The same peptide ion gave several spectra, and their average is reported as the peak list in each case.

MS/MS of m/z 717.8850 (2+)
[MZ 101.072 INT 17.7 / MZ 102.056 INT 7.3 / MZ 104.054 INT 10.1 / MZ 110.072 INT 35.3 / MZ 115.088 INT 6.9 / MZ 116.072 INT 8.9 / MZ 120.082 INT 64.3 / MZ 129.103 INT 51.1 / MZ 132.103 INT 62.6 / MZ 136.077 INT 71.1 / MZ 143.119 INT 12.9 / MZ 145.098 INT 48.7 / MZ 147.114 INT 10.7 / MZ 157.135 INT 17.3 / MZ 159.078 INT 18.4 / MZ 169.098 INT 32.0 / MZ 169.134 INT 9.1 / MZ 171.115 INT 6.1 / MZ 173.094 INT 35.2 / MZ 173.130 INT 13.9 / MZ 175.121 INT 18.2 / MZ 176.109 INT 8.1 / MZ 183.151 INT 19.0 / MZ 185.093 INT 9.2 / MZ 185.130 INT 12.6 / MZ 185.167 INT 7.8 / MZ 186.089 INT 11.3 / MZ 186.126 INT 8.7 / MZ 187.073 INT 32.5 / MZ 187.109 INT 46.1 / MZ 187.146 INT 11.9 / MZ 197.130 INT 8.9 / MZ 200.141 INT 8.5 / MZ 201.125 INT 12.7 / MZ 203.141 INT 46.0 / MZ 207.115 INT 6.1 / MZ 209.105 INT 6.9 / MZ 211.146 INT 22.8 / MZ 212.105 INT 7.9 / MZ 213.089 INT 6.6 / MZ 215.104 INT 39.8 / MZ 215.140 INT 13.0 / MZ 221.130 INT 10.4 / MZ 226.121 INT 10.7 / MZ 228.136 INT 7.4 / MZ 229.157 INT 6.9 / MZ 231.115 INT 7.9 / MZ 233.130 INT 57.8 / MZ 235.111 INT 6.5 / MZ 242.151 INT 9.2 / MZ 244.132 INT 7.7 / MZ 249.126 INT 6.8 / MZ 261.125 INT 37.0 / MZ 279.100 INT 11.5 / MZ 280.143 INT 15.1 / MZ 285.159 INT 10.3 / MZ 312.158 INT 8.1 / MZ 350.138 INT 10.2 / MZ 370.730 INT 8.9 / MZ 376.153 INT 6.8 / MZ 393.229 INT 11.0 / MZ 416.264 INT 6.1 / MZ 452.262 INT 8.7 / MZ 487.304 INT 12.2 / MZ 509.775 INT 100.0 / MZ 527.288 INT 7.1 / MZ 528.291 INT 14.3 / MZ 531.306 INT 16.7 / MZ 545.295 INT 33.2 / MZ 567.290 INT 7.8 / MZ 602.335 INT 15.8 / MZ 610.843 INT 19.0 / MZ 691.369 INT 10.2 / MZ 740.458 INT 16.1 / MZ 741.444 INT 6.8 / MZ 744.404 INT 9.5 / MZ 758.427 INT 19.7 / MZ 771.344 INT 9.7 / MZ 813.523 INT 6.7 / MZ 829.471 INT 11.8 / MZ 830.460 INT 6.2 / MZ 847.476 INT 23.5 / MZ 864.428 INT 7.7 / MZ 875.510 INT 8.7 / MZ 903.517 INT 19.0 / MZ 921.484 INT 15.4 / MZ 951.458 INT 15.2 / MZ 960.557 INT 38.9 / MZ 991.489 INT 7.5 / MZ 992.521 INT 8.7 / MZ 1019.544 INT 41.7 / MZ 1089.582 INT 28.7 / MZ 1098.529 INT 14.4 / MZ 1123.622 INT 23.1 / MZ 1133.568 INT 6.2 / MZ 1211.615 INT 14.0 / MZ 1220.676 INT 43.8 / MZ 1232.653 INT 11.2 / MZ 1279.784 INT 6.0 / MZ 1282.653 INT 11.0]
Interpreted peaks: 132.103 [y_1 +L], 203.141 [y_2 +A], 691.369 [y_6], 847.476 [y_7 +R], 960.557 [y_8 +L], 1123.622 [y_9 +Y], 1220.676 [y_10 +P], 610.843 [y_10++], 215.104 [b_2 +VD], 312.158 [b_3 +P], 744.404 [b_6 +YLR], 1232.653 [b_10], 185.130 [y_2-H2O], 829.471 [y_7-H2O], 602.335 [y_10-NH3++], 187.109 [a_2], 350.138 [int. YDA], 376.153 [int. DPY], 740.458 [int. PYLRPL], 136.077 [imm. Y], 830.460 [y_7-H2O M+1]
Proposed sequence: VDPYLRPLYDAL
Posterior probability: 99%
Elemental formula: C68H103N15O19
Taxon: Escherichia coli
Stretches of unproven order: V1-D2, P7-D10

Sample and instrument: Species sampled: Escherichia coli. Fragmentation: HCD.